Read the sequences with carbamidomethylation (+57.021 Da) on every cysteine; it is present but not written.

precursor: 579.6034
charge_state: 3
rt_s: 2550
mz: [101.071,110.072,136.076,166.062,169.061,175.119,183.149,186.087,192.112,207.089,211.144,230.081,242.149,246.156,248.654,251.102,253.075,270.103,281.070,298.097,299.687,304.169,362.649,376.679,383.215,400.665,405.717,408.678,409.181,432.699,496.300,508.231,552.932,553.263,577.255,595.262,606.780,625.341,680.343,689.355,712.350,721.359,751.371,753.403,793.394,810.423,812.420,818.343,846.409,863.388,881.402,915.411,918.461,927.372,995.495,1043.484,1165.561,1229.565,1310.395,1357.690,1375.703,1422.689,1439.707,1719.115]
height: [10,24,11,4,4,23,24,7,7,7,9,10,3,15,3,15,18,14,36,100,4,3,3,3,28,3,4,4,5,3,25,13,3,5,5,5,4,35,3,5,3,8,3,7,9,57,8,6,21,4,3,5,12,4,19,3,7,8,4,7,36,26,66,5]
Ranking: {"CHPISM(ox)GQGQEIHAR": "99%"}
Formula: C70H113N25O23S2
Calculated mass: 1735.7883 Da
Error: +0.1 ppm
Bond coverage: 11 of 14
Taxon: Drosophila melanogaster
Precursor neutral mass: 1735.788 Da
Fragment assignments: 101.071 -> Imm-Q; 110.072 -> Imm-H; 175.119 -> y1; 183.149 -> int(PI-CO); 186.087 -> int(GQ); 192.112 -> y3^2+; 211.144 -> int(PI); 246.156 -> y2; 248.654 -> y4^2+; 270.103 -> a2; 298.097 -> b2; 304.169 -> y5-H2O^2+; 362.649 -> b6-H2O^2+; 383.215 -> y3; 405.717 -> y7^2+; 496.300 -> y4; 508.231 -> b4; 577.255 -> b5-H2O; 595.262 -> b5; 606.780 -> y11-NH3^2+; 625.341 -> y5; 753.403 -> y6; 793.394 -> y7-NH3; 810.423 -> y7; 863.388 -> b8-CH4SO; 995.495 -> y9; 1229.565 -> y11; 1375.703 -> y13-CH4SO; 1422.689 -> y13-NH3; 1439.707 -> y13

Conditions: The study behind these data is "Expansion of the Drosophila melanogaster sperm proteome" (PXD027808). Sample: Drosophila melanogaster. Experimental condition: strain: w1118; material: sperm from seminal vesicles; time: 7 days old; medium: cornmeal medium. Digestion protease: trypsin. Which instrument? Q Exactive.